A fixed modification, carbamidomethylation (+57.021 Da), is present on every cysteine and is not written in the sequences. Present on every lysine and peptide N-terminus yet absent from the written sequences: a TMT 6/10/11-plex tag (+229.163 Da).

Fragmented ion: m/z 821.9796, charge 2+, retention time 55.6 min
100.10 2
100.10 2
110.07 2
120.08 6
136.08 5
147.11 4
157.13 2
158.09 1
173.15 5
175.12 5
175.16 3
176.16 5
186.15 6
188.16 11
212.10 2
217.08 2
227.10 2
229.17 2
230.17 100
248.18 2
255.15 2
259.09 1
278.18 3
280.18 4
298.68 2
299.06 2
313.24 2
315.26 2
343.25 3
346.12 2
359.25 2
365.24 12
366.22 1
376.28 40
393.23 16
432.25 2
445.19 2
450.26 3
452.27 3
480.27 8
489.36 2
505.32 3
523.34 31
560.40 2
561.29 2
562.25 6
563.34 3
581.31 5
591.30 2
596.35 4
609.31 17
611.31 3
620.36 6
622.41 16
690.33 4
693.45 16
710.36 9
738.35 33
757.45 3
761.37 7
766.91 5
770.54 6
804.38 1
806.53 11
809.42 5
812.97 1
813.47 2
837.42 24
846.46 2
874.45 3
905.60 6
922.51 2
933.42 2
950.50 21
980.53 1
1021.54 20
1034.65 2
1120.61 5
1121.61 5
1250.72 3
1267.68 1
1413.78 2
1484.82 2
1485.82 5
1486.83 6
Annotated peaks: F immonium (120.08), Y immonium (136.08), SE internal (217.08), intact tag (230.17), EE internal (259.09), SEE internal (346.12), y1-NH3 (359.25), a1 (365.24), y1 (376.28), b1 (393.23), SEEV internal (445.19), a2 (452.27), b2 (480.27), y2 (523.34), a3 (581.31), b3-H2O (591.30), b3 (609.31), y3 (622.41), y4 (693.45), a4 (710.36), b4 (738.35), y5 (806.53), a5 (809.42), parent-H2O(2+) (812.97), parent-NH3(2+) (813.47), b5 (837.42), y6 (905.60), a6 (922.51), b6 (950.50), b7 (1021.54), y7 (1034.65), b8 (1120.61), b8 iso1 (1121.61), y9 (1250.72), b9 (1267.68)
Potential peptides:
1) YSEEVLAVFK 0.99
Chemical formula: C72[13C]8H125N13[15N]2O21
Calculated mass: 1641.9384 Da
Matched intensity: 73%
Bonds covered: 9 of 9
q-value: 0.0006
Taxon: Mus musculus
Precursor neutral mass: 1641.945 Da
Order not fixed by the main ion series: none

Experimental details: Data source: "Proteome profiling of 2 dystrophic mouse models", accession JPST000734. Source species: Mus musculus. Proteins were proteolysed with trypsin. Acquisition details: instrument Q Exactive, fragmentation HCD.